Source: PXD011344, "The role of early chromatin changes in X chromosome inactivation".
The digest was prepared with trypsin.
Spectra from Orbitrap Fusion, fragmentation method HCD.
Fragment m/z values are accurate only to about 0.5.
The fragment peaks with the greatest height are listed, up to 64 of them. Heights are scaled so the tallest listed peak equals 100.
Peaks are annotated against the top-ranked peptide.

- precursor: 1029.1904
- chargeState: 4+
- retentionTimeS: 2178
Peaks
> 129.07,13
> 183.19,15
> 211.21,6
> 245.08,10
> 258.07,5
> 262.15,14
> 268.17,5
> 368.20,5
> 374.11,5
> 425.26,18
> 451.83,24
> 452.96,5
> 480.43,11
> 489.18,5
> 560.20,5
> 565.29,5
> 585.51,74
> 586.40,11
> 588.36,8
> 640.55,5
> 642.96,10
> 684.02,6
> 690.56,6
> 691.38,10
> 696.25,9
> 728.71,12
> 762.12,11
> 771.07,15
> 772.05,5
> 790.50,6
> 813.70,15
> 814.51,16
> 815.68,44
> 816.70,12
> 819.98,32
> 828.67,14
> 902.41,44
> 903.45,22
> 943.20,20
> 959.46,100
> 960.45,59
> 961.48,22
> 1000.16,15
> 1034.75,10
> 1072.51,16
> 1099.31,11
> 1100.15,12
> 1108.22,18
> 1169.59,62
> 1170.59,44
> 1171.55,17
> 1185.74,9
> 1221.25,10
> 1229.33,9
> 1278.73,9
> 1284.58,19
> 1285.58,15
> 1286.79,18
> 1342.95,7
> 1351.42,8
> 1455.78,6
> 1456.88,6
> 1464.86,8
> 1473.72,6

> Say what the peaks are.
959.46 y(8)
585.51 y(10)^2
1169.59 y(10)
960.45 y(8) iso1
902.41 y(7)
1170.59 y(10) iso1
819.98 b(24)^3
451.83 y(7)^2
903.45 y(7) iso1
943.20 b(18)^2
1284.58 y(11)
1108.22 b(21)^2
1286.79 b(25)^2
425.26 y(3)
1072.51 y(9)
1285.58 y(11) iso1
771.07 b(15)^2
1000.16 b(19)^2
262.15 y(2)
828.67 b(16)^2
129.07 y(1)-H2O
480.43 y(8)^2
642.96 y(11)^2
245.08 y(2)-NH3
691.38 y(5)
1229.33 b(24)^2
1278.73 y(23)-H2O^2
696.25 b(6) or b(20)^3
1351.42 b(26)^2
588.36 y(4)
368.20 b(3)-H2O
565.29 b(5)-NH3
258.07 b(2)

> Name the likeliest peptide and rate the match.
QEKPVNGEDKGDSGVDTQNSEGNADEEDPLGPNCYYDK
Match probability: 0.99

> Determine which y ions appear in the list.
y2, y3, y4, y5, y7, y8, y9, y10 and y11.

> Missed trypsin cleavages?
Number missed: 1, directly after K10.

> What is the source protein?
Protein LSM14 homolog A (Lsm14a, Q8K2F8), residues 327 to 364.